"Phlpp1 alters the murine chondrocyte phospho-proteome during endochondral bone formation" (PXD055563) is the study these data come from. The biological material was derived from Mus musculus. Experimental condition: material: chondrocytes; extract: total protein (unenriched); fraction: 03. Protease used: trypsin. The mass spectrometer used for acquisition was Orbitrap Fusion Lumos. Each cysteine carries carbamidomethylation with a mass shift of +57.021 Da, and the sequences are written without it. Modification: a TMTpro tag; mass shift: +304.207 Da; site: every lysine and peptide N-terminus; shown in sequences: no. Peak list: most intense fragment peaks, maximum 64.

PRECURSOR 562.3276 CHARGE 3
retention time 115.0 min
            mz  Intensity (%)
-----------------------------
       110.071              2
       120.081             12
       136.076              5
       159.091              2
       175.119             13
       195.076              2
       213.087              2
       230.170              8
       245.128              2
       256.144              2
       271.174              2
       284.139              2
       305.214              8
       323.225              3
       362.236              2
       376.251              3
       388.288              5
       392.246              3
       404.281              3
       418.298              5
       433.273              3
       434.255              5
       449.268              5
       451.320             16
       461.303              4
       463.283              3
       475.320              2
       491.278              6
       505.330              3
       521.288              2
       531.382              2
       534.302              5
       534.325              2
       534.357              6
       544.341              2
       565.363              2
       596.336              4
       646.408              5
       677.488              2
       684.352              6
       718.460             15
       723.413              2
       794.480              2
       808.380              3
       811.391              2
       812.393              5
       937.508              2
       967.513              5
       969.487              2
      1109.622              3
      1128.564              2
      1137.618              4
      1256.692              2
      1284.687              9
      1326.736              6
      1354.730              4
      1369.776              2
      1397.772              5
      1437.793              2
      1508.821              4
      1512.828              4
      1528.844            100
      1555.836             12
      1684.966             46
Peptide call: QQGLVDGLFLLR plus a sodium ion in place of a proton (+21.982 Da), site not determined (high)
Protein match: Growth factor receptor-bound protein 10 (Grb10, Q60760); Protein positions: 536-547; Species: Mus musculus; Measured neutral mass: 1683.961 Da
Peak labels:
F immonium: 120.081
y1: 175.119
y2-17: 271.174
intact tag: 305.214
b1: 433.273
y6: 718.460
y8-17: 937.508
b6: 967.513
a8: 1109.622
b8: 1137.618
a9: 1256.692
b9: 1284.687
a10: 1369.776
b10: 1397.772
prec: 1684.966